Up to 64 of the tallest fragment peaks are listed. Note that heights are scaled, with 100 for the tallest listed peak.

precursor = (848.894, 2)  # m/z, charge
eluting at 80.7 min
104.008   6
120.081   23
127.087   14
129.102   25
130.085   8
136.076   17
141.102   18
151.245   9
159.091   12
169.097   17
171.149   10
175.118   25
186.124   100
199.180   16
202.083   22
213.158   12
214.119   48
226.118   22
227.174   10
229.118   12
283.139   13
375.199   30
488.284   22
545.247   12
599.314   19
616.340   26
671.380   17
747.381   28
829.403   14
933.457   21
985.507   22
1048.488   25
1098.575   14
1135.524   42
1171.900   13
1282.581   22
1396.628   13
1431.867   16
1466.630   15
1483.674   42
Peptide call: NVSNFSDWMQLNNK (near certain, 99%)
Modifications: none; Matched intensity: 65%; Cleavages seen: 10 of 13; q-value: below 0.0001; Source protein: FUN14 family protein (TGME49_311680, A0A125YM24); Residues: 57-70; Taxon: Toxoplasma gondii; Precursor neutral mass: 1695.773 Da; Residues whose order the peaks leave open: N1-V2, N12-K14
Peaks accounted for: {"120.081": "immonium F", "129.102": "y1-H2O", "130.085": "y1-NH3", "159.091": "immonium W", "186.124": "a2", "202.083": "internal SN", "214.119": "b2", "283.139": "b3-H2O", "375.199": "y3", "488.284": "y4", "599.314": "y5-NH3", "616.340": "y5", "747.381": "y6", "933.457": "y7", "1048.488": "y8", "1135.524": "y9", "1282.581": "y10", "1396.628": "y11", "1466.630": "y12-NH3", "1483.674": "y12"}

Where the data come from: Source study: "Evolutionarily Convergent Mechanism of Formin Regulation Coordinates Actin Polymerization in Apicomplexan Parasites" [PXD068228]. Source organism: Toxoplasma gondii ME49. Conditions of this sample: strain: ME49; extract: in-gel tryptic digest. Peptides were generated by digestion with trypsin. Instrument of acquisition: Orbitrap Eclipse.